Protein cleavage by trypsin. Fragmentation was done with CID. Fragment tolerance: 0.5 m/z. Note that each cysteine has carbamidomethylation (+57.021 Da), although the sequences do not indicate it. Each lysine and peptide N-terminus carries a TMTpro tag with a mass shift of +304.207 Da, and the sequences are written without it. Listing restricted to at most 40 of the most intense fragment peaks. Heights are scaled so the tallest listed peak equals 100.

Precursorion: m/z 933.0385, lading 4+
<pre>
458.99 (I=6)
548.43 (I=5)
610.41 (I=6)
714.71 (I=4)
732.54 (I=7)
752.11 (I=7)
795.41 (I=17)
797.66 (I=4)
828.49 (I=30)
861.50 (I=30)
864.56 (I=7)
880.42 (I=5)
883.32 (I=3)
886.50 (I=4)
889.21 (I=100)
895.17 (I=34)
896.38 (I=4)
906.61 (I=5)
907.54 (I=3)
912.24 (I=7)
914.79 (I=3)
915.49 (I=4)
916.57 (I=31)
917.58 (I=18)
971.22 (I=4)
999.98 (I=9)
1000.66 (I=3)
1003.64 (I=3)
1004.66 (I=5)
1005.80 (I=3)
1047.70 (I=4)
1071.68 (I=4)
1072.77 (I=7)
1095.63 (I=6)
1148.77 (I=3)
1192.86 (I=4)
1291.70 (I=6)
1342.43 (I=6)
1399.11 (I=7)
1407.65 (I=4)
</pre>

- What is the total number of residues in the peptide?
  22 residues.

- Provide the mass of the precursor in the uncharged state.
  3728.125 Da; that is (m/z − 1.00728) times 4.

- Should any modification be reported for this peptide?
  Nope.

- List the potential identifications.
  ENKEEELIDKLEVVTMPSPSPK, probability 0.99

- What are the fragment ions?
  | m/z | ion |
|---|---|
| 458.99 | y6²⁺ |
| 732.54 | y4 |
| 795.41 | y12²⁺ or b12³⁺ |
| 797.66 | b8²⁺ |
| 828.49 | b13³⁺ |
| 861.50 | b14³⁺ |
| 895.17 | b15³⁺ |
| 916.57 | y6 |
| 917.58 | y6 iso1 |
| 999.98 | b18³⁺ |
| 1047.70 | y7 |
| 1148.77 | y8 |
| 1407.65 | b16²⁺ |

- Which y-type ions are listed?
  y4, y6, y7 and y8.

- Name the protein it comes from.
  Methionyl-tRNA formyltransferase, mitochondrial (MTFMT, Q96DP5), residues 71 to 92.